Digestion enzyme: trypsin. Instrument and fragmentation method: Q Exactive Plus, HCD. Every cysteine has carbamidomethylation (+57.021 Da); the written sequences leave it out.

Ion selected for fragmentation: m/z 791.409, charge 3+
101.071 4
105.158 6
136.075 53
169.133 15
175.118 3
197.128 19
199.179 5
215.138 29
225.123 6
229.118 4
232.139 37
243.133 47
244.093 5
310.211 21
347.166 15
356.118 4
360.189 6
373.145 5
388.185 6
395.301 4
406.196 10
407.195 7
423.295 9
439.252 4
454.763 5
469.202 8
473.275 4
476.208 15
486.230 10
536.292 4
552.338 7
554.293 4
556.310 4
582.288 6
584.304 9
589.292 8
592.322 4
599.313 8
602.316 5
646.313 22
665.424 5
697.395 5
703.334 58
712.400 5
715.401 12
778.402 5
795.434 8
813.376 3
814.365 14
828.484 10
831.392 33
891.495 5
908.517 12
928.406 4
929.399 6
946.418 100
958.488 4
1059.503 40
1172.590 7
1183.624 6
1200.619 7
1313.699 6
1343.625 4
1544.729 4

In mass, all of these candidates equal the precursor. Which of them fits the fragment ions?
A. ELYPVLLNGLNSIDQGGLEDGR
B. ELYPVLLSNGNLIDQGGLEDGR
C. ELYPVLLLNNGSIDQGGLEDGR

ELYPVLLSNGNLIDQGGLEDGR, option B.

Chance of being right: 99%
Fragment matches: imm(Q) 101.071, imm(Y) 136.075, int. PV-28 169.133, y1 175.118, int. PV 197.128, a2 215.138, b2-18 225.123, int. ID 229.118, y2 232.139, b2 243.133, int. DQ 244.093, int. PVL 310.211, y3 347.166, int. YPV 360.189, int. SNGN 373.145, b3-18 388.185, b3 406.196, y8-18(2+) 407.195, int. PVLL 423.295, int. LYPV 473.275, y4 476.208, b5-18 584.304, y5 589.292, b5 602.316, y6 646.313, b6-18 697.395, y7 703.334, b6 715.401, y8-18 813.376, y8-17 814.365, b7 828.484, y8 831.392, y9-18 928.406, y9-17 929.399, y9 946.418, y10 1059.503, y11 1172.590, b11 1200.619, b12 1313.699, y15 1544.729